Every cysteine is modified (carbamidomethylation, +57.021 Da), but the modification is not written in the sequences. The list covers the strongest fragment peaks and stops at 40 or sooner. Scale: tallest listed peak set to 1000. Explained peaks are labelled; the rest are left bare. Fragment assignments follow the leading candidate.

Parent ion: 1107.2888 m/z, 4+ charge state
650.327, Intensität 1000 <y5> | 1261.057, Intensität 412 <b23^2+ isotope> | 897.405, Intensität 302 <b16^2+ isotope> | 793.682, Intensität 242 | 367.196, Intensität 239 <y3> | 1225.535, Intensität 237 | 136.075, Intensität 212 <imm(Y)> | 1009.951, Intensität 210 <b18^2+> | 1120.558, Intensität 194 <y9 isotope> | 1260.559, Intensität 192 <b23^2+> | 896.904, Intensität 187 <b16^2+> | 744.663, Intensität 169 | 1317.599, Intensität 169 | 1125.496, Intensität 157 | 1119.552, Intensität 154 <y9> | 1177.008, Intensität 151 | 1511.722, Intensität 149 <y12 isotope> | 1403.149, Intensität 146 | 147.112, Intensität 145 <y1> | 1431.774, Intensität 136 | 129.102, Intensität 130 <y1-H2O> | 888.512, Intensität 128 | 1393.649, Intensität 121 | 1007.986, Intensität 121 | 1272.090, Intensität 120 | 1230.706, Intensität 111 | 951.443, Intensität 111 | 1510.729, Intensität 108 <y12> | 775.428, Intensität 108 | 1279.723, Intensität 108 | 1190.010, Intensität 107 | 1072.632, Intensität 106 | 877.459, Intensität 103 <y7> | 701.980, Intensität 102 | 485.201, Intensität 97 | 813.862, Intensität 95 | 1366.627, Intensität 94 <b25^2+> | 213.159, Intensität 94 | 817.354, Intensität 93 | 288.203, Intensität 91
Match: APHGPGLIYRQPN(+0.98)CDDPETEEAALVAIDYINQNLPWGYK (low); APHGPGLIYRQ(+0.98)PNCDDPETEEAALVAIDYINQNLPWGYK (very low)
Localization is not certain.
Organism: Homo sapiens; Measured neutral mass: 4425.126 Da

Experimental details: Sample species: Homo sapiens. Sample details: clinical group: histologically normal; time: fetal; material: heart; extract: basic reversed-phase peptide fractionation; method: basic reversed-phase fractionation, LTQ Orbitrap Elite; fraction: 26. Fragmentation | HCD.